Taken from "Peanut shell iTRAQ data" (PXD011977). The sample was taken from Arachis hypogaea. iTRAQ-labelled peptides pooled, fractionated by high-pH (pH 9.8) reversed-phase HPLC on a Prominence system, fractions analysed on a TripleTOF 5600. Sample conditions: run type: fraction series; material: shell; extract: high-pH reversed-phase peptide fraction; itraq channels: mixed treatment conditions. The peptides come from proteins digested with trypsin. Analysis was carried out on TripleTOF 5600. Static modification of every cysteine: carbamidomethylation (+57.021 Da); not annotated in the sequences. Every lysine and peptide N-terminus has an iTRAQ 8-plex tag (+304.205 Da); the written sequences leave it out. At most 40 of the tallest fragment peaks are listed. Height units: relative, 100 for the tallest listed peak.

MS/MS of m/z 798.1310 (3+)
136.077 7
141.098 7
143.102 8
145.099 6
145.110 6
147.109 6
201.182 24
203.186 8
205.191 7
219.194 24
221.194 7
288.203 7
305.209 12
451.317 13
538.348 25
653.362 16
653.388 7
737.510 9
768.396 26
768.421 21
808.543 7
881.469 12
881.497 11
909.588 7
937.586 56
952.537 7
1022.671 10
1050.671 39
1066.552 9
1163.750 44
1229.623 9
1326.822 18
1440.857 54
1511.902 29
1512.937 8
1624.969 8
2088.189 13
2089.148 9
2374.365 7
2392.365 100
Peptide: KAEILYNAIDDSK
Probability: 99%
Other candidates: none
PTMs: only the fixed ones | Calculated mass: 2391.3778 Da | Precursor mass error: -2.7 ppm | Protein: Phosphoserine aminotransferase (Ahy_Scaffold1g107191, A0A444WUY4) | Taxon: Arachis hypogaea | Measured neutral mass: 2391.371 Da | Order not fixed by the main ion series: none
What each peak is:
mz,ion
451.317,y1
538.348,y2
653.388,y3
768.396,y4
881.497,y5
952.537,y6
1066.552,y7
1229.623,y8
737.510,b1
808.543,b2
937.586,b3
1050.671,b4
1163.750,b5
1326.822,b6
1440.857,b7
1511.902,b8
1624.969,b9
909.588,a3
1022.671,a4
2392.365,precursor
136.077,imm. Y
305.209,cleaved tag